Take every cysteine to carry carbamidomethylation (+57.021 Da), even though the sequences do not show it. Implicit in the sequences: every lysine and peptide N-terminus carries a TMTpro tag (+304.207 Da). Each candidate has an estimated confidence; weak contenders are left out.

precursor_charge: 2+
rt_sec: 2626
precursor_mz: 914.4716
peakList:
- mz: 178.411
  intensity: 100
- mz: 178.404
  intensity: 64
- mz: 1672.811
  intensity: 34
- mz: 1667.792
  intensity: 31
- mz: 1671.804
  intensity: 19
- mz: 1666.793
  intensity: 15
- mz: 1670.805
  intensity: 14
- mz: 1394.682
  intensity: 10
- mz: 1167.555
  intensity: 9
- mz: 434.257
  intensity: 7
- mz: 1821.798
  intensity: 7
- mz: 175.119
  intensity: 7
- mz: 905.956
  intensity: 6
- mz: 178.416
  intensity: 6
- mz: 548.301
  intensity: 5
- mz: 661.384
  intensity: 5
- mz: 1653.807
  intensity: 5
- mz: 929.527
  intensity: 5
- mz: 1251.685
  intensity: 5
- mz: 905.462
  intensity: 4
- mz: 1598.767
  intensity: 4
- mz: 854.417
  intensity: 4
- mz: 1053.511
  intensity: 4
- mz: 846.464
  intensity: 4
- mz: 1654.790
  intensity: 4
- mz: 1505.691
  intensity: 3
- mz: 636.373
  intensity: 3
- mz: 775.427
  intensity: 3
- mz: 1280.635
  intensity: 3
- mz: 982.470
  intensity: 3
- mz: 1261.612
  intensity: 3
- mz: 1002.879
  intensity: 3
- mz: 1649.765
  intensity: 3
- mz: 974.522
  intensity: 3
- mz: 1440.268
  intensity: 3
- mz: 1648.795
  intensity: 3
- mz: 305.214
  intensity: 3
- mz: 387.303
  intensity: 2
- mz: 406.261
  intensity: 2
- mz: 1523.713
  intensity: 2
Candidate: ENLNAQMSSVFQR (confidence 99%)
Modified residues: only the fixed ones
Molecular formula: C71[13C]7H127N21[15N]2O25S
Calculated monoisotopic mass: 1826.9270 Da
Precursor error: +0.9 ppm
Intensity explained: 21%
Backbone bonds with an ion: 7 of 12
Protein match: Exportin-4 (XPO4, Q9C0E2)
Residues: 213-225
Precursor neutral mass: 1826.929 Da
Annotation:
m/z 175.119: y1
m/z 305.214: cleaved tag
m/z 406.261: a1
m/z 434.257: b1
m/z 548.301: b2
m/z 661.384: b3
m/z 775.427: b4
m/z 846.464: b5
m/z 854.417: y7
m/z 905.462: p-H2O^2
m/z 905.956: p-NH3^2
m/z 974.522: b6
m/z 982.470: y8
m/z 1053.511: y9
m/z 1167.555: y10
m/z 1261.612: b9-H2O
m/z 1280.635: y11
m/z 1394.682: y12
m/z 1653.807: b12

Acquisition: The sample was prepared from Homo sapiens. Sample conditions: strain: HCT116; material: cell lysate; extract: soluble fraction after 48-58 °C heat gradient; multiplexed treatments: water control, O-acetyl-ADP-ribose, ADP-ribose, nicotinamide, NAD, AMP (1 mM each). The proteins underwent trypsin digestion. Acquisition: HCD on Orbitrap Fusion Lumos.